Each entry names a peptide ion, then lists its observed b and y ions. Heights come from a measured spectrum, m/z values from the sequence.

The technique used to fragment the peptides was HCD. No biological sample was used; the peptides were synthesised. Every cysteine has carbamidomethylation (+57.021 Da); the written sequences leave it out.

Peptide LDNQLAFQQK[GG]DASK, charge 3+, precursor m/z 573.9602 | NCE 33
1) 147.113 <559> y1
2) 229.118 <529> b2
3) 234.145 <440> y2
4) 305.182 <629> y3
5) 343.161 <190> b3
6) 420.209 <649> y4
7) 471.220 <559> b4
8) 533.270 <230> y8²⁺
9) 568.788 <280> y9²⁺
10) 584.304 <240> b5
11) 662.347 <999> y5
12) 746.381 <240> y12²⁺
13) 790.405 <869> y6
14) 802.409 <220> b7
15) 918.464 <629> y7
16) 1065.532 <799> y8
17) 1136.569 <959> y9
18) 1249.654 <230> y10

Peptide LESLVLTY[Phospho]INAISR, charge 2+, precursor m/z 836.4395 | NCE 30
1) 175.119 <30> y1
2) 243.134 <160> b2
3) 262.151 <80> y2
4) 330.166 <250> b3
5) 375.235 <50> y3
6) 443.250 <80> b4
7) 446.272 <40> y4
8) 509.242 <30> y8²⁺
9) 542.318 <80> b5
10) 560.315 <80> y5
11) 565.784 <70> y9²⁺
12) 673.399 <110> y6
13) 916.429 <200> y7
14) 999.480 <20> b8
15) 1017.477 <549> y8
16) 1112.564 <90> b9
17) 1130.561 <999> y9
18) 1229.629 <330> y10
19) 1342.713 <40> y11
20) 1429.745 <70> y12

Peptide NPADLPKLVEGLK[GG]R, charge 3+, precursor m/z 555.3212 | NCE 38
1) 175.119 <110> y1
2) 212.103 <160> b2
3) 265.674 <20> y3²⁺
4) 283.140 <40> b3
5) 294.185 <20> y4²⁺
6) 398.167 <90> b4
7) 417.257 <100> y2
8) 511.251 <40> b5
9) 528.830 <80> y8²⁺
10) 530.341 <110> y3
11) 577.356 <669> y9²⁺
12) 587.362 <709> y4
13) 633.898 <120> y10²⁺
14) 691.412 <150> y11²⁺
15) 716.405 <999> y5
16) 726.930 <240> y12²⁺
17) 745.422 <20> b13²⁺
18) 775.457 <70> y13²⁺
19) 815.473 <639> y6
20) 849.483 <20> b8
21) 928.557 <470> y7
22) 1056.652 <90> y8
23) 1153.705 <130> y9